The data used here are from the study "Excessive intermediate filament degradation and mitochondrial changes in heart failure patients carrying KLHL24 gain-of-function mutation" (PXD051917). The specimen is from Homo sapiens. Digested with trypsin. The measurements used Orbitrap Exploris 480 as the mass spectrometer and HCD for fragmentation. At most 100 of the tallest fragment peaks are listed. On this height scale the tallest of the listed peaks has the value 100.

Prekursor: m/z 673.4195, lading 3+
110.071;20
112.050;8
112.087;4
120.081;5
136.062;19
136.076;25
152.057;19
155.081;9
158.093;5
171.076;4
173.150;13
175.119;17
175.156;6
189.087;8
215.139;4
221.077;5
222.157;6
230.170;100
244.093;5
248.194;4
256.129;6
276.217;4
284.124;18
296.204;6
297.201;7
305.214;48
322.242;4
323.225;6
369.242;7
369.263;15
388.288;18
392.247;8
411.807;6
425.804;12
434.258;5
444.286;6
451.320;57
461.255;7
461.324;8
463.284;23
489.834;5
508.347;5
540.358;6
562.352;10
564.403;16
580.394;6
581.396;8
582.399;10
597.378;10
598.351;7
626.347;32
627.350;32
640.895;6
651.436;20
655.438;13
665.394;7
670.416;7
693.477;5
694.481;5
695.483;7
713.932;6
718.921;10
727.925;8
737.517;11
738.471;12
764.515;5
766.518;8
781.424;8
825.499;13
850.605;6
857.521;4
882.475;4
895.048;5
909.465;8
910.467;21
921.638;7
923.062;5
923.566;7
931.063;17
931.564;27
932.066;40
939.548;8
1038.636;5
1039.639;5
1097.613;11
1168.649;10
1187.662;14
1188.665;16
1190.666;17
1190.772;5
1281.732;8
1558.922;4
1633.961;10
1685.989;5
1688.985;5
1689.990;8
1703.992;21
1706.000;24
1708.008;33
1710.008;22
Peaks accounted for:
305.214  cleaved tag
369.263  b1 2+
425.804  b2 2+
451.320  y1
461.324  b3 2+
489.834  b4 2+
540.358  b5 2+
564.403  y2
597.378  b6 2+
640.895  b7 2+
651.436  y3
718.921  b9-H2O 2+
727.925  b9 2+
737.517  b1
738.471  y4
825.499  y5
850.605  b2
921.638  b3
939.548  y6
1097.613  y8
1168.649  y9
1281.732  y10
Plausible peptides:
* [TMTpro]-K[TMTpro]LAGTNSSSLK[TMTpro]: high, 99%
Elemental formula: C70[13C]21H159N17[15N]6O26; Mass error: +0.7 ppm; Share of listed intensity explained: 25%; Protein match: G protein-regulated inducer of neurite outgrowth 3 (GPRIN3, Q6ZVF9); Observed mass: 2017.237 Da